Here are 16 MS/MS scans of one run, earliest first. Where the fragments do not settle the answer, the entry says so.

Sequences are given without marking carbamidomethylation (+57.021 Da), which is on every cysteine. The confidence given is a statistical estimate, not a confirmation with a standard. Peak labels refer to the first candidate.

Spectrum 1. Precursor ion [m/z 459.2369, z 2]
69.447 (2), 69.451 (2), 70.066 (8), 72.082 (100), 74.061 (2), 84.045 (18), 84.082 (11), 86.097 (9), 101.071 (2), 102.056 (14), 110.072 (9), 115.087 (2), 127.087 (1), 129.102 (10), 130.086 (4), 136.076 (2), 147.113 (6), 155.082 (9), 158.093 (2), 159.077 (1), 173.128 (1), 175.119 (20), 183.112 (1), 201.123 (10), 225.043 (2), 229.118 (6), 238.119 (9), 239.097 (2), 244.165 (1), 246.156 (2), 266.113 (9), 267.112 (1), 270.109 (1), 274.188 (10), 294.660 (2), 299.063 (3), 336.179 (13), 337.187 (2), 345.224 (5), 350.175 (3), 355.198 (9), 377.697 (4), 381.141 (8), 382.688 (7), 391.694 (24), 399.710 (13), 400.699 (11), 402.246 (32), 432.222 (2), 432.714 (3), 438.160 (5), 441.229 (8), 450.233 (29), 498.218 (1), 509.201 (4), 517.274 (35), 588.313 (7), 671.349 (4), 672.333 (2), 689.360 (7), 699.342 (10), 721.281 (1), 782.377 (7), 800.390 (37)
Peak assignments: none made
Rank 1: no confident match

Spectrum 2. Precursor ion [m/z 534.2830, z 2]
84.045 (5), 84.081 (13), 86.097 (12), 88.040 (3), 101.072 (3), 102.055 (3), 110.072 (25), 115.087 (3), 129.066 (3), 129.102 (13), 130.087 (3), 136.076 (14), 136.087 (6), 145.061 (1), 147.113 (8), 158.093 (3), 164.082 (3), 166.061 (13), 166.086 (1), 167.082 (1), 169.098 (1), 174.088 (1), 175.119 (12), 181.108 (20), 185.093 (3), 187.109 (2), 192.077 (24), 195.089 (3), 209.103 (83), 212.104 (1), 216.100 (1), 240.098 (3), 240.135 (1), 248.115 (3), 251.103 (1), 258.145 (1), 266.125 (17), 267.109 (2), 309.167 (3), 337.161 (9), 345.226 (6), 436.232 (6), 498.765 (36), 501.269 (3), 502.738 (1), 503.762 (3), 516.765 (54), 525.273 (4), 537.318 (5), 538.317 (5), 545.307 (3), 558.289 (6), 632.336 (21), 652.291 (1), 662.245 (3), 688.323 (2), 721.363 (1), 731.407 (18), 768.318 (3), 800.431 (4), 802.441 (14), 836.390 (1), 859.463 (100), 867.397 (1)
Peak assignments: none made
Rank 1: none found

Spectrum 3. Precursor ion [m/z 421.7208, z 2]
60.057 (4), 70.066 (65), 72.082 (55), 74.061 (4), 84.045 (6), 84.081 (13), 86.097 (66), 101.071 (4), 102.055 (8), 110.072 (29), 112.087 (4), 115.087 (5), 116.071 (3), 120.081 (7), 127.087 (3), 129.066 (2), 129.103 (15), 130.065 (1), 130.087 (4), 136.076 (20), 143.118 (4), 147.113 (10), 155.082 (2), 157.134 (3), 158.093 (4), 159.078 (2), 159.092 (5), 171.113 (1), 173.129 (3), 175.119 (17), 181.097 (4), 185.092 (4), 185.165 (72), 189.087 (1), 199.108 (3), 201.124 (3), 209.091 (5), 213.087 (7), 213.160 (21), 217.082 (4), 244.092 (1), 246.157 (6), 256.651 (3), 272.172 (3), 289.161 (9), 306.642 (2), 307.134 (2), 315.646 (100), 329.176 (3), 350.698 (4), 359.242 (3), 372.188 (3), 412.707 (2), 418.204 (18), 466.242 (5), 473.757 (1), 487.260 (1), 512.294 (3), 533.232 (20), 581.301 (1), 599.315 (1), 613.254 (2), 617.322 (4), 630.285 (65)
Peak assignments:
ion	m/z
y1 +R	175.119
y2 +N	289.161
y3 +E	418.204
y4 +D	533.232
y5 +P	630.285
y5(2+)	315.646
y6(2+) +L	372.188
b2 +VL	213.160
y1-NH3	158.093
y5-NH3	613.254
y5-H2O(2+)	306.642
y5-NH3(2+)	307.134
a2	185.165
int(PD-CO)	185.092
int(PD)	213.087
int(EN)	244.092
Imm-P	70.066
Imm-V	72.082
Imm-E-H2O	84.045
Imm-L/I	86.097
Imm-E	102.055
Imm-R-NH3	112.087
Rank 1: VLPDENR
Probability correct: 0.95
Chemical formula: C35H59N11O13 | Calculated mass: 841.4294 Da | Cleavages seen: 6 of 6 | Order not fixed by the main ion series: none

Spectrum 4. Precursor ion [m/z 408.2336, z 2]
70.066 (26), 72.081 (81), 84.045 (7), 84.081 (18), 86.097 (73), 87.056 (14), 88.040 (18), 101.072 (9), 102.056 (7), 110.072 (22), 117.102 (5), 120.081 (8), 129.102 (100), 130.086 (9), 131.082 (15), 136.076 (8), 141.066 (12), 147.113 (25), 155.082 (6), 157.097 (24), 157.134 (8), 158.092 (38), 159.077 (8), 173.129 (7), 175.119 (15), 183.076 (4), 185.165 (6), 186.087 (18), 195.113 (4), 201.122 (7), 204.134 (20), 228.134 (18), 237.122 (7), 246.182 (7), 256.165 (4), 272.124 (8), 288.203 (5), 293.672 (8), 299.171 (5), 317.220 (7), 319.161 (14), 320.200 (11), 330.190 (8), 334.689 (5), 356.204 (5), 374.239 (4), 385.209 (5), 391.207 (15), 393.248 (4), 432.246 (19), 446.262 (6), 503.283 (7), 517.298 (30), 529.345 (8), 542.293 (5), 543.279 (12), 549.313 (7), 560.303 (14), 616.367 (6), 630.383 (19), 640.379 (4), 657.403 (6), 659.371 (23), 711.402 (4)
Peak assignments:
ion	m/z
y1 +K	147.113
y2 +G	204.134
y3 +D	319.161
y4 +I	432.246
y5 +Q	560.303
y6 +V	659.371
y6(2+)	330.190
b2 +GV	157.097
b3 +V	256.165
y1-NH3	130.086
y5-H2O	542.293
y5-NH3	543.279
a2	129.102
int(VQ)	228.134
Imm-V	72.081
Imm-Q-NH3	84.045
Imm-K-NH3	84.081
Imm-L/I	86.097
Imm-D	88.040
Imm-Q	101.072
Rank 1: GVVQIDGK
Probability correct: 0.95
Chemical formula: C35H62N10O12 | Calculated mass: 814.4549 Da | Cleavages seen: 6 of 7 | Order not fixed by the main ion series: G1-V2

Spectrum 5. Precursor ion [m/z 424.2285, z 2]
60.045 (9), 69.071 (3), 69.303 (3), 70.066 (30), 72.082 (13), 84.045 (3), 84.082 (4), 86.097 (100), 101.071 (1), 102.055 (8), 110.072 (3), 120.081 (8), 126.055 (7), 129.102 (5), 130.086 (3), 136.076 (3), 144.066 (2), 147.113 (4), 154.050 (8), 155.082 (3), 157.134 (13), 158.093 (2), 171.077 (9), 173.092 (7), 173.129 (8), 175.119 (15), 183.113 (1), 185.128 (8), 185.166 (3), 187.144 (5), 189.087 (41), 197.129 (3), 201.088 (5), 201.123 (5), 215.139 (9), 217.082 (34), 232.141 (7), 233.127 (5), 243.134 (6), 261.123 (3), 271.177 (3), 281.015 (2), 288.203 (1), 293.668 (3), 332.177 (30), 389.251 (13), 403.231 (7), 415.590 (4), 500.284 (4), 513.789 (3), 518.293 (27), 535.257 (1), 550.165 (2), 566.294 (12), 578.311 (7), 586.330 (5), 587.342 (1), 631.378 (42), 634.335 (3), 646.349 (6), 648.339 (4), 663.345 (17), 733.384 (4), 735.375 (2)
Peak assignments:
ion	m/z
y1 +R	175.119
y2 +L	288.203
y3 +T	389.251
y4 +E	518.293
y5 +I	631.378
b2 +SE	217.082
y1-NH3	158.093
y2-NH3	271.177
y4-H2O	500.284
a1	60.045
a2	189.087
int(TL-CO)	187.144
int(TL-H2O)	197.129
int(TL)	215.139
int(EI)	243.134
Imm-E-H2O	84.045
Imm-L/I	86.097
Imm-E	102.055
Rank 1: SEIETLR
Probability correct: 0.90
Chemical formula: C35H62N10O14 | Calculated mass: 846.4447 Da | Cleavages seen: 5 of 6 | Protein: DNA gyrase subunit A (gyrA, A0ABX6ED46) | Order not fixed by the main ion series: S1-E2

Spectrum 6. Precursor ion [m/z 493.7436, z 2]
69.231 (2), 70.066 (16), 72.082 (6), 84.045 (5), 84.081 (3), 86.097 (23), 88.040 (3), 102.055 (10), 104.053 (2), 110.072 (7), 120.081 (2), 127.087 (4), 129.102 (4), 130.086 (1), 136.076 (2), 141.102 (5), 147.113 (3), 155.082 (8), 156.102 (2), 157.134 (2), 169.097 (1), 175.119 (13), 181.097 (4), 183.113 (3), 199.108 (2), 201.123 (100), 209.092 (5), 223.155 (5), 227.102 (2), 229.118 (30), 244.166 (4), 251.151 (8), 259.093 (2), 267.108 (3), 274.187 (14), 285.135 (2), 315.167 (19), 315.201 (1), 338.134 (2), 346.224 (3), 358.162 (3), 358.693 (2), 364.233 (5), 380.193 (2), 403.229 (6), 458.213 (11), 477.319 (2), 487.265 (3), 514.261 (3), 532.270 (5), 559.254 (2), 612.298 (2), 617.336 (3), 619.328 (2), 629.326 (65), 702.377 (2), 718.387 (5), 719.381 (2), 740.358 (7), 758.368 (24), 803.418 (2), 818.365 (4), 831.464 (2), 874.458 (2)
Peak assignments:
ion	m/z
y1 +R	175.119
y2 +V	274.187
y3 +E	403.229
y4 +E	532.270
y5 +P	629.326
y5(2+)	315.167
y6 +E	758.368
b2 +DI	229.118
b3 +E	358.162
y4-H2O	514.261
y5-NH3	612.298
y6-H2O	740.358
a1	88.040
a2	201.123
int(EP-CO)	199.108
int(EP-H2O)	209.092
int(EP)	227.102
int(EE)	259.093
Imm-P	70.066
Imm-V	72.082
Imm-E-H2O	84.045
Imm-L/I	86.097
Imm-E	102.055
Rank 1: DIEPEEVR
Probability correct: 0.95
Chemical formula: C41H67N11O17 | Calculated mass: 985.4716 Da | Cleavages seen: 6 of 7 | Protein: Signal recognition particle receptor FtsY (ftsY, A0A3G8M0T4) | Order not fixed by the main ion series: D1-I2

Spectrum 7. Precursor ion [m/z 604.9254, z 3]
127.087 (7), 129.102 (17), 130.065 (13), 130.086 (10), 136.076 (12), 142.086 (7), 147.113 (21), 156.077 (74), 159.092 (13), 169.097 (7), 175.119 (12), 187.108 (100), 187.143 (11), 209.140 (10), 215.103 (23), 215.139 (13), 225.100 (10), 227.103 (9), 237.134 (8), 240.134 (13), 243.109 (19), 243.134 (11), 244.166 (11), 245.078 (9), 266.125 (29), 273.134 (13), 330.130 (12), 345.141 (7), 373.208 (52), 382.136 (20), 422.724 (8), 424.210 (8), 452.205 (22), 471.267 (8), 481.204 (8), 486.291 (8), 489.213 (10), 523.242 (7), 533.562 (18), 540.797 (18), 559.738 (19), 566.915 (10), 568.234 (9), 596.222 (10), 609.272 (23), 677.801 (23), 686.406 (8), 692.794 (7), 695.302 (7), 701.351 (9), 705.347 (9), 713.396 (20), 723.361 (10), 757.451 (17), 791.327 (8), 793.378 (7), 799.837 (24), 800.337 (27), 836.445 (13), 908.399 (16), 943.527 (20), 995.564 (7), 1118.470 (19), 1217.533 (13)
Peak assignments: none made
Rank 1: none found

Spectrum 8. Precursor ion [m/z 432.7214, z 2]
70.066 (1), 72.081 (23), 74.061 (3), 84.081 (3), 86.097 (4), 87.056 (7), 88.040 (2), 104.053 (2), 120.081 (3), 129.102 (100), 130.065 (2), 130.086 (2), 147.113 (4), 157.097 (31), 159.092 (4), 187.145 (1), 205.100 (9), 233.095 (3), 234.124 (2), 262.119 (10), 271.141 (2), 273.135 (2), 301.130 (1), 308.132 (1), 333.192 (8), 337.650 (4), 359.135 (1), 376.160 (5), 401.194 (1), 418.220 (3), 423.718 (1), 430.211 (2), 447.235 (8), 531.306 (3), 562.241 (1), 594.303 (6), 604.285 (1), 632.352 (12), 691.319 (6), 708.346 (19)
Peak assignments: none made
Rank 1: none found

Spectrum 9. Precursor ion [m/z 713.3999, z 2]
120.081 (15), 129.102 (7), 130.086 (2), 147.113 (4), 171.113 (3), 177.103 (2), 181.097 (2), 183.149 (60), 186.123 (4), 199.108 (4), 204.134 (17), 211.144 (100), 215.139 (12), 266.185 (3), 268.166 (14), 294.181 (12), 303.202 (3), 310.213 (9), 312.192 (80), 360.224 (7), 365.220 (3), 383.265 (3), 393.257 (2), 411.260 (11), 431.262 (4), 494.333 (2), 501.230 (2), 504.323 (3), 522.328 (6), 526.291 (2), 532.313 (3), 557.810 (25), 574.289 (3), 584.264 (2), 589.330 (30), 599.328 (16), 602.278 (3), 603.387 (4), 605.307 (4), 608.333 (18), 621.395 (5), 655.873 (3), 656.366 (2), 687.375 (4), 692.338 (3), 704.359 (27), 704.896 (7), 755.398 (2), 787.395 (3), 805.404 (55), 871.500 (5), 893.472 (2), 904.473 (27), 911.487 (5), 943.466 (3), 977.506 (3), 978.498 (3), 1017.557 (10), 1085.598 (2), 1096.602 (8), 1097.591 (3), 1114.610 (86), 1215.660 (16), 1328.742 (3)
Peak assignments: none made
Rank 1: no peptide assigned

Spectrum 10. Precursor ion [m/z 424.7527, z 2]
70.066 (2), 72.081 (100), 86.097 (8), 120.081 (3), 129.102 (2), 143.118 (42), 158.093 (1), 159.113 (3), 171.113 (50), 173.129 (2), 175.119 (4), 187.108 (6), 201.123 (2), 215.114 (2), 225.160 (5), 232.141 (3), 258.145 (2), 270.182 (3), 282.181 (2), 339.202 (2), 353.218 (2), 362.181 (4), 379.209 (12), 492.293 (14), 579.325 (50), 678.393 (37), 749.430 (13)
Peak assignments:
ion	m/z
y1 +R	175.119
y2 +G	232.141
y3 +F	379.209
y4 +I	492.293
y5 +S	579.325
y6 +V	678.393
y7 +A	749.430
b2 +VA	171.113
b3 +V	270.182
y1-NH3	158.093
y2-NH3	215.114
y3-NH3	362.181
b4-H2O	339.202
a2	143.118
int(VS-CO)	159.113
int(SI-CO)	173.129
int(VS)	187.108
int(SI)	201.123
int(AVS)	258.145
Imm-V	72.081
Imm-L/I	86.097
Imm-F	120.081
Rank 1: VAVSIFGR
Probability correct: 0.90
Chemical formula: C39H65N11O10 | Calculated mass: 847.4916 Da | Cleavages seen: 7 of 7 | Order not fixed by the main ion series: none

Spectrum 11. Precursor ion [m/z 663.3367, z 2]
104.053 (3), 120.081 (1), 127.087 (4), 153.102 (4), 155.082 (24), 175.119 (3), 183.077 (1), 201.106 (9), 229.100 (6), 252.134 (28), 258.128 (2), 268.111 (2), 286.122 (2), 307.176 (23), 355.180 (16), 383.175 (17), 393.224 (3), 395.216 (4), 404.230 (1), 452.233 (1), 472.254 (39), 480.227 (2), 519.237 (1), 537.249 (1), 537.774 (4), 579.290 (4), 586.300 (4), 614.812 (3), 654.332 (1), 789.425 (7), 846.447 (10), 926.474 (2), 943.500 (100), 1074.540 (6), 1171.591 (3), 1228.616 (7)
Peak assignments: none made
Rank 1: no peptide assigned

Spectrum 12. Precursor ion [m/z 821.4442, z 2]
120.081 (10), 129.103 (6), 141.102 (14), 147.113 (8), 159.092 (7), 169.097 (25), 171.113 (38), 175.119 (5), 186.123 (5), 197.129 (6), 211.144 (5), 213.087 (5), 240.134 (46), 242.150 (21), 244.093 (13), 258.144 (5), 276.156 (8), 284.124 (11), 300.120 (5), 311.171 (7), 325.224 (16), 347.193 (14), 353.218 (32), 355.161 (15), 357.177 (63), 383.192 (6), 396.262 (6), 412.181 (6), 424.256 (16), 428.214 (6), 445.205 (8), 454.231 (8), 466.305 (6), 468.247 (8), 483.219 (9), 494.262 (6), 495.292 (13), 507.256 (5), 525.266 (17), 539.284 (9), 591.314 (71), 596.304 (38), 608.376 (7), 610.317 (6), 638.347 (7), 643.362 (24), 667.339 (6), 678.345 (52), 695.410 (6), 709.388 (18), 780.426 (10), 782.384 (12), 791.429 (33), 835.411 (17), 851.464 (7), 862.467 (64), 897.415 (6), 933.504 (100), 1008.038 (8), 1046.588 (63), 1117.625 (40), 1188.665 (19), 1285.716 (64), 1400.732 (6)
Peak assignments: none made
Rank 1: unknown

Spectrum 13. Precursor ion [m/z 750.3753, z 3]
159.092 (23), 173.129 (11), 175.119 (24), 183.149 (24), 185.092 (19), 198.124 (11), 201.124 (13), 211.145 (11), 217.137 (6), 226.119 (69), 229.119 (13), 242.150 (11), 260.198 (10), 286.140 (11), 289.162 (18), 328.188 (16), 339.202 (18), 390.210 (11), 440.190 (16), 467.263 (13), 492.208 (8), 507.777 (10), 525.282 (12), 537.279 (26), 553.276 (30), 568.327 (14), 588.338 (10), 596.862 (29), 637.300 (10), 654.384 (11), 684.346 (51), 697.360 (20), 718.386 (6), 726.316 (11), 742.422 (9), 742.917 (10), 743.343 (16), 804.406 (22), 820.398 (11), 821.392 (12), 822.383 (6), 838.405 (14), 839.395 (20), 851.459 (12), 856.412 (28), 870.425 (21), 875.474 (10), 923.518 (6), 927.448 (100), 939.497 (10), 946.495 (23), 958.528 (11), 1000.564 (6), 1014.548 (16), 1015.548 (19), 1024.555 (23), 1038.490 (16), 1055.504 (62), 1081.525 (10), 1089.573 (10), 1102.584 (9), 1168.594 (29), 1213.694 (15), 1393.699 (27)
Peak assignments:
ion	m/z
y1 +R	175.119
y3 +NT	390.210
y4 +F	537.279
y5 +F	684.346
y6 +W	870.425
y7 +G	927.448
y8 +Q	1055.504
y9 +I	1168.594
y11 +PQ	1393.699
y11(2+)	697.360
b7	743.343
b8 +I	856.412
b10 +PQ	1081.525
y8-NH3	1038.490
b2-H2O	185.092
b3-H2O	286.140
b7-NH3	726.316
b8-H2O	838.405
b8-NH3	839.395
int(IP-CO)	183.149
int(PQ-CO)	198.124
int(IP)	211.145
int(PQ)	226.119
int(QI)	242.150
int(IPQ)	339.202
int(PNNN)	440.190
int(PQIQ)	467.263
int(PNNNI)	553.276
Imm-W	159.092
Rank 1: TTTPNNNIPQIQGWFFNTR
Probability correct: 0.99
Chemical formula: C101H149N29O30 | Calculated mass: 2248.1025 Da | Cleavages seen: 10 of 18 | Protein: ABC transporter substrate-binding protein (EHO51_04610, A0A3G8M4N0) | Order not fixed by the main ion series: T1-N7, P9-Q10, N17-T18

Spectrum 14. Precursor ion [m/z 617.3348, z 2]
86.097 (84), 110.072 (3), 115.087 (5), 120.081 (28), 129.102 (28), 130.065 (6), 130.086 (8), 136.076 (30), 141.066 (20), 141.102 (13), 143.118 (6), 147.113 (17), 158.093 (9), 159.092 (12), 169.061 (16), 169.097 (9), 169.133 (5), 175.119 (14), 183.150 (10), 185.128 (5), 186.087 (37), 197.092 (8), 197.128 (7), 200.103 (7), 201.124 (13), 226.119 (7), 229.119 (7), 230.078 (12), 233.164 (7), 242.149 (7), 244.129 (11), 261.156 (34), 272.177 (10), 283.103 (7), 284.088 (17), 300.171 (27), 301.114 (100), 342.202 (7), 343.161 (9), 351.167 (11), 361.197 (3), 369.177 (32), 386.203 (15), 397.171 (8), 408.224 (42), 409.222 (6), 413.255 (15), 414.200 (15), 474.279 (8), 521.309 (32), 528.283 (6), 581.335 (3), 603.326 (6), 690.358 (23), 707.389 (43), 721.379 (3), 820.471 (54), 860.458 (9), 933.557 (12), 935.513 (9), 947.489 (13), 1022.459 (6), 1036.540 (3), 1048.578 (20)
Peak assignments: none made
Rank 1: no peptide assigned

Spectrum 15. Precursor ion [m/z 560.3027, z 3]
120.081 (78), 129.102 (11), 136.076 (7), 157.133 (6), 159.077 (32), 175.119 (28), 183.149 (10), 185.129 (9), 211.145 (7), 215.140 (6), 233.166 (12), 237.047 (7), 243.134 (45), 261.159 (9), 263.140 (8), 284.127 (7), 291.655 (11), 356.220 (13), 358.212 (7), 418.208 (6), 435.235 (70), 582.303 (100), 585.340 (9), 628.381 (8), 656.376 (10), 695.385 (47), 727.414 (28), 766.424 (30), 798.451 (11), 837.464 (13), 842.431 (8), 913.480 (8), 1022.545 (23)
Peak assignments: none made
Rank 1: no peptide assigned

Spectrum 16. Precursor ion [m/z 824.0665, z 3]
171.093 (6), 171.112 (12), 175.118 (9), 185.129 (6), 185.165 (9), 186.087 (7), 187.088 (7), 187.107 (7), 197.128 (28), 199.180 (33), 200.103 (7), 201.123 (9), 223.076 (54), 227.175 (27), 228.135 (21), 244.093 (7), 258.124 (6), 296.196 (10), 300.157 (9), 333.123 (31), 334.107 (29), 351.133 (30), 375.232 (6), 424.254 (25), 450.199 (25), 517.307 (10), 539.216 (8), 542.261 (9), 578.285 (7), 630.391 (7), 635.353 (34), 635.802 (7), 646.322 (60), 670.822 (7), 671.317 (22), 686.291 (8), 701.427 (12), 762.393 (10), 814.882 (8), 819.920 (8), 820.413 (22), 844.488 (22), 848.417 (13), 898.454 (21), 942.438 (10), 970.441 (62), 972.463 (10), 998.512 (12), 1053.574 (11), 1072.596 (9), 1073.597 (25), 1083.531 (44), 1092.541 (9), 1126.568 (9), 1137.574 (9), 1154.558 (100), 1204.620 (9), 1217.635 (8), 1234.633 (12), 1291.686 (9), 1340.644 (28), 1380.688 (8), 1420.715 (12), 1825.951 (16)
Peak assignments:
ion	m/z
y2 +GM[Oxidation]	223.076
b5	539.216
b6 +F	686.291
b10	970.441
b11 +L	1083.531
b11(2+)	542.261
b12 +A	1154.558
b13 +W	1340.644
b13(2+)	670.822
b16(2+) +LNA	819.920
b17(2+) +G	848.417
y3-H2O	334.107
a12	1126.568
int(GGI)	228.135
int(PVV)	296.196
int(QPVV)	424.254
Rank 1: DANTHFGGGILAWLNAGQPVVEGM[Oxidation]
Probability correct: 0.90
Chemical formula: C109H164N30O34S | Calculated mass: 2469.1747 Da | Cleavages seen: 9 of 23 | Protein: Rhodanese domain-containing protein (LMG27198_05450, A0A9W6LQK2) | Order not fixed by the main ion series: D1-H5, G7-I10, L14-A16, Q18-E22, G23-M24

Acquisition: The sample originates from Methylocystis hydrogenophila. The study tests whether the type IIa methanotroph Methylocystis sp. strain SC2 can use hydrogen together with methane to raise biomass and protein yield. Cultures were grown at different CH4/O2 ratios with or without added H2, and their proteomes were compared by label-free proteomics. The sample: strain: SC2; material: cells. Proteolysis was carried out with trypsin. The data come from Q Exactive.